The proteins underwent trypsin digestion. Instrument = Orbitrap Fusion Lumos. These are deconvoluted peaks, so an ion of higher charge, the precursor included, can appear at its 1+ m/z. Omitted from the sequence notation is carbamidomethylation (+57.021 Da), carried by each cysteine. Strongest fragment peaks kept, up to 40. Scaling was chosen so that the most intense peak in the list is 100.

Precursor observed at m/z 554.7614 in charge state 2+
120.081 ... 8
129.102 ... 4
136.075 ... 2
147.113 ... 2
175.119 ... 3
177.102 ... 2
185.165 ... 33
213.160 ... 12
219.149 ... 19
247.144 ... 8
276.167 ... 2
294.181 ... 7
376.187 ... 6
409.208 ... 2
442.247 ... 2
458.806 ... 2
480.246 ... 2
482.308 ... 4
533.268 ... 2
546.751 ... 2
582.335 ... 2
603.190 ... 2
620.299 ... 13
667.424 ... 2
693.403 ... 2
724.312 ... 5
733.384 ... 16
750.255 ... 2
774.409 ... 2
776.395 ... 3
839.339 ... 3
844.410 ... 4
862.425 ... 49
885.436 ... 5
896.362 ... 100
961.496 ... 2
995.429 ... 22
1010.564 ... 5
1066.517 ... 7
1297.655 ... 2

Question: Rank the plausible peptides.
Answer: IVGDDEADFK
Certainty: very strong, 99%

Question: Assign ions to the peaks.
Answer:
m/z 896.362: y8
m/z 185.165: a2
m/z 995.429: y9
m/z 213.160: b2
m/z 120.081: Imm-F
m/z 294.181: y2
m/z 724.312: y6
m/z 129.102: y1-H2O
m/z 839.339: y7
m/z 480.246: y4
m/z 147.113: y1
m/z 409.208: y3

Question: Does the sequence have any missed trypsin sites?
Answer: Missed sites: 0.